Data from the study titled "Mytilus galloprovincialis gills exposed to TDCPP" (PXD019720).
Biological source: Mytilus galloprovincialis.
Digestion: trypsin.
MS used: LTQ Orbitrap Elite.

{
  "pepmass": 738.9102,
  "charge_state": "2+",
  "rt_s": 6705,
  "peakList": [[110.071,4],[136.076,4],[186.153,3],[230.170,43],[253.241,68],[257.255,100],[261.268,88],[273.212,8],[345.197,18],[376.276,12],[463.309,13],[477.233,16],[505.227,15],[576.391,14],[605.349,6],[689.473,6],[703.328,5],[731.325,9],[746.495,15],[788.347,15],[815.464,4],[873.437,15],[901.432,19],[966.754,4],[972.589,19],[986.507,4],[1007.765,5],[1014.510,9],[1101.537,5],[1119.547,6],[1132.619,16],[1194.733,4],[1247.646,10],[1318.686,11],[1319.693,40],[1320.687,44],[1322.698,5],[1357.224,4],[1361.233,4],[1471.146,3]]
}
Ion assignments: 230.17 (intact tag), 345.20 (b1), 376.28 (y1), 463.31 (y2), 477.23 (a2), 505.23 (b2), 576.39 (y3), 689.47 (y4), 703.33 (a4), 731.33 (b4), 746.50 (y5), 788.35 (b5), 873.44 (a6), 901.43 (b6), 972.59 (y7), 1014.51 (b7), 1101.54 (b8), 1132.62 (y8)
Best match: (+229.16)-DC(+57.02)PEGLLSK(+229.16)
Estimated probability: 99%
Theoretical neutral mass: 1475.8060 Da; Error: -0.1 ppm; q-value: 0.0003; Observed mass: 1475.806 Da